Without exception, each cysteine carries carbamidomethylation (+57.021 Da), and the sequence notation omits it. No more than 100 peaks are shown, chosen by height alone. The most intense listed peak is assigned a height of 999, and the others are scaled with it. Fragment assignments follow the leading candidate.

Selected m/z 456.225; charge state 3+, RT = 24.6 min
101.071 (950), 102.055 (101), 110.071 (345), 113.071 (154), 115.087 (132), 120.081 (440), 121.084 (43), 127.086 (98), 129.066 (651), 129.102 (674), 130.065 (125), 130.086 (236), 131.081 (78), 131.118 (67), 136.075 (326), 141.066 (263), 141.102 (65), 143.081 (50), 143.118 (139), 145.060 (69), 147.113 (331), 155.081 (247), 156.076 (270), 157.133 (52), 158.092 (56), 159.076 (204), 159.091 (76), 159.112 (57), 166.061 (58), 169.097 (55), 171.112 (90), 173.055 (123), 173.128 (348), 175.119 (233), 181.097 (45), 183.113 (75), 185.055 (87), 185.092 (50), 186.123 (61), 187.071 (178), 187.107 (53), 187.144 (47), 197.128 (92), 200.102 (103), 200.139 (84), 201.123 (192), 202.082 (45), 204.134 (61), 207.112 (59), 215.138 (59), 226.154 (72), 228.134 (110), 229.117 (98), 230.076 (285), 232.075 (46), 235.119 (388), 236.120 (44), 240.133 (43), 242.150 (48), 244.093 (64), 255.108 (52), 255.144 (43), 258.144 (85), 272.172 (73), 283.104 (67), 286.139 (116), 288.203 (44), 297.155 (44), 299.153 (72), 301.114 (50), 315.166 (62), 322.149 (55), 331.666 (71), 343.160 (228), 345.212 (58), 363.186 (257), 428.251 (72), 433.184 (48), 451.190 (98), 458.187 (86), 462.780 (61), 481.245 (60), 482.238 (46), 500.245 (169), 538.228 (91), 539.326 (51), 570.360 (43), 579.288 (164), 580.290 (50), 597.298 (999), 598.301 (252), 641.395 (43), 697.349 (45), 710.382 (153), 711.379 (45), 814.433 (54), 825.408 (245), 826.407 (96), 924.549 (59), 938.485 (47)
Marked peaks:
147.113  y1 +K
363.186  y3 +SE
500.245  y4 +H
597.298  y5 +P
299.153  y5++
710.382  y6 +I
825.408  y7 +D
938.485  y8 +L
129.066  b2 +GA
200.102  b3 +A
129.102  y1-H2O
130.086  y1-NH3
258.144  y2-H2O
482.238  y4-H2O
579.288  y5-H2O
101.071  a2
228.134  internal GGL
230.076  internal DGG
244.093  internal ADG
286.139  internal GLD
301.114  internal ADGG
322.149  internal PHS
343.160  internal DGGL
451.190  internal PHSE
102.055  E immonium
110.071  H immonium
580.290  y5-H2O M+1
598.301  y5 M+1
711.379  y6 M+1
826.407  y7 M+1
Best match: GAADGGLDIPHSEK, 0.99
Modifications: none; Molecular formula: C57H91N17O22; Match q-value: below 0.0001; Protein match: Large ribosomal subunit protein uL18 C-terminal eukaryotes domain-containing protein (PTTT1_LOCUS2792, A0A8J9RYD6); Residues: 173-186; Protein's organism: Phaeodactylum tricornutum

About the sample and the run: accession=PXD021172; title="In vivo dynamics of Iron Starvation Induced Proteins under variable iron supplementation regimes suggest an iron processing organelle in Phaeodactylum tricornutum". The sample was taken from Phaeodactylum tricornutum. Experimental condition: material: cells. Digestion enzyme: trypsin. MS instrument: Q Exactive Plus.